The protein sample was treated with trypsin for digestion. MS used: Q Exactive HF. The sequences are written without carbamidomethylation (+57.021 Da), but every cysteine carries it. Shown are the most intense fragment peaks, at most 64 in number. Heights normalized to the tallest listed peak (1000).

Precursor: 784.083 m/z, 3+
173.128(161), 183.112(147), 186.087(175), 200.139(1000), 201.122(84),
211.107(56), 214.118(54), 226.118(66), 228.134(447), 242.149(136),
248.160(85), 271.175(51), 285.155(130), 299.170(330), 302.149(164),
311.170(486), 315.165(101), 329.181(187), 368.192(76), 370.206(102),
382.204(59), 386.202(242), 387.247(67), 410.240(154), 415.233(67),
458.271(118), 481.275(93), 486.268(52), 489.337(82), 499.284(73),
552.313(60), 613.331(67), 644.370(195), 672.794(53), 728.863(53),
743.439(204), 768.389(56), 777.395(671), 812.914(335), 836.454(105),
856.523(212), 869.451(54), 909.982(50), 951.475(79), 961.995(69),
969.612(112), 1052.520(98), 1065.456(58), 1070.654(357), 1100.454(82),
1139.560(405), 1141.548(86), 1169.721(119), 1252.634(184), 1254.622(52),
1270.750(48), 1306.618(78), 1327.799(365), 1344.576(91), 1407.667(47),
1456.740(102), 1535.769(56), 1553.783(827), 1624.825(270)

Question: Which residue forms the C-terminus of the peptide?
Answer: The residue is lysine (K).

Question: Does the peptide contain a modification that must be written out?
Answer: No, none.

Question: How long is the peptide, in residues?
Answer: 22 residues.

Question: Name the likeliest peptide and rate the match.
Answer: NITVNAIAPGFISTDMTDKLTK
Estimated confidence: confident

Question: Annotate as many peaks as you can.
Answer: 248.160 y2, 489.337 y4, 836.454 y7, 951.475 y8, 1052.520 y9, 1139.560 y10, 1252.634 y11, 1456.740 y13, 728.863 y13²⁺, 1553.783 y14, 777.395 y14²⁺, 1624.825 y15, 812.914 y15²⁺, 869.451 y16²⁺, 961.995 y18²⁺, 228.134 b2, 329.181 b3, 613.331 b6, 1535.769 y14-H2O, 768.389 y14-H2O²⁺, 211.107 b2-NH3, 311.170 b3-H2O, 410.240 b4-H2O, 200.139 a2, 173.128 int TV-CO, 183.112 int TV-H2O, 186.087 int NA, 201.122 int TV, 214.118 int VN, 226.118 int APG, 285.155 int VNA, 302.149 int PGF, 315.165 int TVN, 370.206 int NAIA, 386.202 int TVNA, 415.233 int PGFI
Probable co-eluting peptide: LQGTVTLLVSVSPVR (2+, m/z 784.97): 242.149 b2, 299.170 b3, 458.271 y4, 499.284 b5, 644.370 y6, 743.439 y7, 856.523 y8, 969.612 y9, 1070.654 y10, 1169.721 y11